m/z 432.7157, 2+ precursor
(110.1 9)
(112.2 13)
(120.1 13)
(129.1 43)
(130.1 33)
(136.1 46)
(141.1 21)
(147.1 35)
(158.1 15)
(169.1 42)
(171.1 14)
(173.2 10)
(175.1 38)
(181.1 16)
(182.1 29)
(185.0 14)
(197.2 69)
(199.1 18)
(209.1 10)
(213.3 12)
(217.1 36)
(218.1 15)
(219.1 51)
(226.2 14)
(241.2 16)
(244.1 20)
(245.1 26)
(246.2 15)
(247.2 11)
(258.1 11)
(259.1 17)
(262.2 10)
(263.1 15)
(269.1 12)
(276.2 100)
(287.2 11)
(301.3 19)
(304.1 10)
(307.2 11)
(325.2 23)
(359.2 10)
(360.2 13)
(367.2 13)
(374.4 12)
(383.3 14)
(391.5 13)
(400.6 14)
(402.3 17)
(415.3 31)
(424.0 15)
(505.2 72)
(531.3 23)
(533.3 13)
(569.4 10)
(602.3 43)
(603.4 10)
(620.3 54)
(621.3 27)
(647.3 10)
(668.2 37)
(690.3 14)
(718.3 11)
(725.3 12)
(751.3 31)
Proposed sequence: (+26)-IGYGGDTR
Certainty: 90%
Calculated mass: 863.4137 Da; Precursor error: +3.6 ppm; Intensity explained: 32%; Backbone bonds with an ion: 5 of 7; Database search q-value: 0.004; Measured neutral mass: 863.417 Da
Peak labels: 112.2 is a1 | 136.1 is immonium Y | 169.1 is a2 | 175.1 is y1 | 197.2 is b2 | 276.2 is y2 | 360.2 is b3 | 424.0 is precursor-H2O++ | 505.2 is y5 | 668.2 is y6 | 690.3 is b7 | 725.3 is y7

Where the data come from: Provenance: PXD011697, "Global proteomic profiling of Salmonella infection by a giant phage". This sample is of Salmonella phage SPN3US origin. Experimental condition: material: cells; medium: M9CA medium with glucose. Proteins were proteolysed with trypsin. MS/MS acquired on Orbitrap Fusion Lumos. Fragment masses are of low resolution, good to about 0.5 m/z.